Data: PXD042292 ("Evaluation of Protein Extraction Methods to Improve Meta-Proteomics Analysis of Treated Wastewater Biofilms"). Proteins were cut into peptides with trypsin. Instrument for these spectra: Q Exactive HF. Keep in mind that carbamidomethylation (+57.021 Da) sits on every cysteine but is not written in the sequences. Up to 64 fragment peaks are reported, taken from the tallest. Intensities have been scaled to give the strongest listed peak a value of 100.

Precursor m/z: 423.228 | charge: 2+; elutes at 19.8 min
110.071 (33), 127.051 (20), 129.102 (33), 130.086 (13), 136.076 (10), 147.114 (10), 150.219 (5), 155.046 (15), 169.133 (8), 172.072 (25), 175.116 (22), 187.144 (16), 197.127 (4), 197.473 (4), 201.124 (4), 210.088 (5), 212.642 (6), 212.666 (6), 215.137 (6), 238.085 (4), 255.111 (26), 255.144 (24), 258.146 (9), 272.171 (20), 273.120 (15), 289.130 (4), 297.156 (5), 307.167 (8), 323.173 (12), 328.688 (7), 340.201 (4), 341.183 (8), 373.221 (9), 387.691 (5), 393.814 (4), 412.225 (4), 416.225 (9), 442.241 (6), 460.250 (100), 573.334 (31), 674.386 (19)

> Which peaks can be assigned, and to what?
175.116 [y1 +R] | 272.171 [y2 +P] | 373.221 [y3 +T] | 460.250 [y4 +S] | 573.334 [y5 +I] | 674.386 [y6 +T] | 172.072 [b2 +GN] | 273.120 [b3 +T] | 255.144 [y2-NH3] | 442.241 [y4-H2O] | 328.688 [y6-H2O 2+] | 155.046 [b2-NH3] | 255.111 [b3-H2O] | 187.144 [internal-TI-CO] | 197.127 [internal-TI-H2O] | 201.124 [internal-IS] | 215.137 [internal-TI]

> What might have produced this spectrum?
* GNTISTPR (99%)

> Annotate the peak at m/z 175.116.
Peak at m/z 175.116, assigned y1: the last residue (R), charge 1+.